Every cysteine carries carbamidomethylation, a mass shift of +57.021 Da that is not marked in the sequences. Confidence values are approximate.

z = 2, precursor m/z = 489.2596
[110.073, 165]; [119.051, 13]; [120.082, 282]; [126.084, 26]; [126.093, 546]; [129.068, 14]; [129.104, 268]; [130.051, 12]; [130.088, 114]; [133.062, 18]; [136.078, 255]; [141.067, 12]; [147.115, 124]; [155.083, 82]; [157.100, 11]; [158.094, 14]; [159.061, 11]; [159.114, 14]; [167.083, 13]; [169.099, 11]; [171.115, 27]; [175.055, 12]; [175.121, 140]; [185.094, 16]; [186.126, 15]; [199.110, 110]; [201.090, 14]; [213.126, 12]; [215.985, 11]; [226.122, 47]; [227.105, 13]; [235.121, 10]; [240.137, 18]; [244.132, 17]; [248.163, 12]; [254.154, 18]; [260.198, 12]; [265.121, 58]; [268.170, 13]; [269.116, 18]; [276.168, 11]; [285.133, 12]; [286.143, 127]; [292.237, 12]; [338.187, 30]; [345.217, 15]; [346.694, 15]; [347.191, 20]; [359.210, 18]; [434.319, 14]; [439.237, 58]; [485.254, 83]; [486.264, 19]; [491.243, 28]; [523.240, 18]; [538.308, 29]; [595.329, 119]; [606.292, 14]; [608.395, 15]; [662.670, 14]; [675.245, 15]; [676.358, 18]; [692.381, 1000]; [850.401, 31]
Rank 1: [Carbamyl]-NKPGVYTR
Estimated probability: 0.90
PTMs: carbamylation on the N-terminus
Chemical formula: C42H68N14O13
Monoisotopic mass: 976.5090 Da
Intensity explained: 39%
Cleavages seen: 6 of 7
Order not shown by the fragments: N1-K2
Peak annotations:
immonium Y: 136.078
y1-17: 158.094
y1: 175.121
internal PGV: 254.154
y2: 276.168
y6-17^2: 338.187
y6^2: 346.694
y3: 439.237
y4: 538.308
y5: 595.329
y6: 692.381

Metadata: Species sampled: Homo sapiens. The sample was digested using trypsin. MS/MS fragmentation: HCD.